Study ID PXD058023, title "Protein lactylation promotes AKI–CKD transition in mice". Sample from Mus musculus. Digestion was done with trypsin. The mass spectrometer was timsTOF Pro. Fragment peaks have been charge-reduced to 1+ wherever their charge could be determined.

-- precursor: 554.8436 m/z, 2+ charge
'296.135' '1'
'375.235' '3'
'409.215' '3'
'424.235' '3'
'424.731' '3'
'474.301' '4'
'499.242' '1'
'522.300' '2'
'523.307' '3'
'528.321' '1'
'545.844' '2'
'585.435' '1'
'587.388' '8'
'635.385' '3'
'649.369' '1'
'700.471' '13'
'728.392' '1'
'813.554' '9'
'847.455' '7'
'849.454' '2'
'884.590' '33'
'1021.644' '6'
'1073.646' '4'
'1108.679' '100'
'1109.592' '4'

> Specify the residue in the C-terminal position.
Arginine (R).

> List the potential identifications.
SHALLIVTVR 99%

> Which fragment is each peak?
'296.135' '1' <b_3>
'375.235' '3' <y_3>
'409.215' '3' <b_4>
'424.235' '3' <?>
'424.731' '3' <?>
'474.301' '4' <y_4>
'499.242' '1' <?>
'522.300' '2' <b_5>
'523.307' '3' <?>
'528.321' '1' <?>
'545.844' '2' <prec-H2O^2>
'585.435' '1' <?>
'587.388' '8' <y_5>
'635.385' '3' <b_6>
'649.369' '1' <?>
'700.471' '13' <y_6>
'728.392' '1' <?>
'813.554' '9' <y_7>
'847.455' '7' <?>
'849.454' '2' <?>
'884.590' '33' <y_8>
'1021.644' '6' <y_9>
'1073.646' '4' <?>
'1108.679' '100' <prec>
'1109.592' '4' <?>

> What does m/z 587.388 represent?
m/z 587.388 is due to y_5, that is, the last 5 residues (IVTVR), charge 1+.

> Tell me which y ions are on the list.
y3, y4, y5, y6, y7, y8 and y9.